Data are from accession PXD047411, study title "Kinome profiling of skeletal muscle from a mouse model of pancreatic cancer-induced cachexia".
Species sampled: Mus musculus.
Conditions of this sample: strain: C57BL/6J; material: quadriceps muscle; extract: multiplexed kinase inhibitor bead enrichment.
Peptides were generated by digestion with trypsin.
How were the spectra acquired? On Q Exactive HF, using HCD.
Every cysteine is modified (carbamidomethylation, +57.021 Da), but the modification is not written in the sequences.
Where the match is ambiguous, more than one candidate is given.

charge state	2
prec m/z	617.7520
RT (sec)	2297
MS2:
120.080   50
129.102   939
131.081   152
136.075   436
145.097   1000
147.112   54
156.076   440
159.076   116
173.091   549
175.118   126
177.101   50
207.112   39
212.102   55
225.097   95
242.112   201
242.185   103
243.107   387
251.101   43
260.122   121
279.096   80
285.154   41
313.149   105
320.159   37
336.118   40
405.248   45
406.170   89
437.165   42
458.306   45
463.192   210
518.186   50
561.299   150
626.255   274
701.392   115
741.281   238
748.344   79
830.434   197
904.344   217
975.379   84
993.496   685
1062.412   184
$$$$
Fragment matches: 156.076 y1 | 243.107 y2 | 406.170 y3 | 463.192 y4 | 626.255 y5 | 741.281 y6 | 904.344 y7 | 975.379 y8 | 1062.412 y9 | 173.091 b2 | 260.122 b3 | 225.097 y2-H2O | 242.112 b3-H2O | 313.149 b4-H2O | 145.097 a2 | 131.081 internal-AS-CO | 159.076 internal-AS | 251.101 internal-YS | 279.096 internal-YD | 336.118 internal-DYG | 437.165 internal-SAYD | 136.075 immonium Y
Leading candidate: TASAYDYGYSH [0.99]
Modifications: none; Molecular formula: C55H71N13O20; Monoisotopic mass: 1233.4938 Da; Matched intensity: 64%; Cleavages seen: 9 of 10; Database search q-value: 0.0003; Organism: Mus musculus; Order not fixed by the main ion series: T1-A2